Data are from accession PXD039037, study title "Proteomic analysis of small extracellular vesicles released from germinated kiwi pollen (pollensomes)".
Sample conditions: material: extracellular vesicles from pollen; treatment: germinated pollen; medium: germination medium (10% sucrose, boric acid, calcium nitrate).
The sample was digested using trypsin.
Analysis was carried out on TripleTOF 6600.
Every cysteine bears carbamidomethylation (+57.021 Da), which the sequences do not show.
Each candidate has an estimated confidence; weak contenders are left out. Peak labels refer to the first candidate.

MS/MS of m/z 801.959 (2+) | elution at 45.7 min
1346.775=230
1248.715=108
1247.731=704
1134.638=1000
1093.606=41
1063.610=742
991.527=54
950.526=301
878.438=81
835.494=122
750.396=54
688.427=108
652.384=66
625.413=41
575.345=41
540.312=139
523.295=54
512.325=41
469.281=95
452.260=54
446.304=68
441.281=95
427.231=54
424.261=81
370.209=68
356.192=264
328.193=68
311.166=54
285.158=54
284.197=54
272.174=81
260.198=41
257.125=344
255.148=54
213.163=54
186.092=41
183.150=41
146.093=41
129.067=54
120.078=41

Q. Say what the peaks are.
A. [(260.20, "y2"), (446.30, "y4"), (575.35, "y5"), (688.43, "y6"), (835.49, "y7"), (950.53, "y8"), (1063.61, "y9"), (1134.64, "y10"), (1247.73, "y11"), (1346.78, "y12"), (129.07, "b2"), (257.13, "b3"), (356.19, "b4"), (469.28, "b5"), (540.31, "b6"), (452.26, "b5-17"), (523.30, "b6-17"), (441.28, "a5"), (512.33, "a6"), (284.20, "int VLA"), (285.16, "int GQV"), (120.08, "imm(F)")]

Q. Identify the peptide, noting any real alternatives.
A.
1. AGQVLALDFIESVIK (prob. 99%)

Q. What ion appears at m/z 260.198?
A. Ion y2 is the peak at m/z 260.198: the last 2 residues (IK), charge 1+.

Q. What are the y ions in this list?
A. y2, y4, y5, y6, y7, y8, y9, y10, y11 and y12.

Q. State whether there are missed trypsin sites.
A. No, none.